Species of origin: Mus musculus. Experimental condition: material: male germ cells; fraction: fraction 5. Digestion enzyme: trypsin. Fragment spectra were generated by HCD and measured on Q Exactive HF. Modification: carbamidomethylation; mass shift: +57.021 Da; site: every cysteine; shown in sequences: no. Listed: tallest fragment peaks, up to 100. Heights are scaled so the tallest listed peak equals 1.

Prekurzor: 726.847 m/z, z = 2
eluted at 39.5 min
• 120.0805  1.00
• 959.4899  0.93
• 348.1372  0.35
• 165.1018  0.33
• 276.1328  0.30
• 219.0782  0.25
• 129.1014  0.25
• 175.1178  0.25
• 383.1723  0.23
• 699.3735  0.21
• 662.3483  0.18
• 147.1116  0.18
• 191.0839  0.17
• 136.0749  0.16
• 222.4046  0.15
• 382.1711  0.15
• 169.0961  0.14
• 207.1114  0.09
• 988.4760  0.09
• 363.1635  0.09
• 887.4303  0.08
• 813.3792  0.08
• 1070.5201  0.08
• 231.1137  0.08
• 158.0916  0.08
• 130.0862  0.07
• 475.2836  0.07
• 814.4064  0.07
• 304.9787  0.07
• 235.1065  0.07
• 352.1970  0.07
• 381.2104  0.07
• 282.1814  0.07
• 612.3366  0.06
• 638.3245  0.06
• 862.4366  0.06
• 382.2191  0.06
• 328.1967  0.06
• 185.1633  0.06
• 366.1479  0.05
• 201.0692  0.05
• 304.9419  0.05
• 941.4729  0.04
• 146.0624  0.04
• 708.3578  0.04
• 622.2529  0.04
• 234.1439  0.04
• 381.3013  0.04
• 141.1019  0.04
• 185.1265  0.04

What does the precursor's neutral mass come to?
First m/z − 1.00728, then × 2: 1451.679 Da.

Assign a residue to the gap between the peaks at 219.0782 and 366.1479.
gap=147.0697; residue=phenylalanine (F); residue mass=147.0684

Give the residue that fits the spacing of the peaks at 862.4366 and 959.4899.
The distance between the peaks is 97.0533, which fits the residue mass of proline (P), 97.0528.

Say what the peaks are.
147.1116: y1 +K
475.2836: y4 +SQL
612.3366: y5 +H
699.3735: y6 +S
862.4366: y7 +Y
959.4899: y8 +P
219.0782: b2 +MS
366.1479: b3 +F
129.1014: y1-H2O
130.0862: y1-NH3
941.4729: y8-H2O
1070.5201: y9-NH3
201.0692: b2-H2O
348.1372: b3-H2O
191.0839: a2
207.1114: internal SF-CO
235.1065: internal SF
276.1328: internal FQ
363.1635: internal SFQ
120.0805: immonium F
136.0749: immonium Y

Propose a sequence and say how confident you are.
* MSFQPYSHSQLK | 99%

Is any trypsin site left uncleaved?
Missed sites: 0.

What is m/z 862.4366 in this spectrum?
What appears at m/z 862.4366 is y7, namely the last 7 residues (YSHSQLK), charge 1+.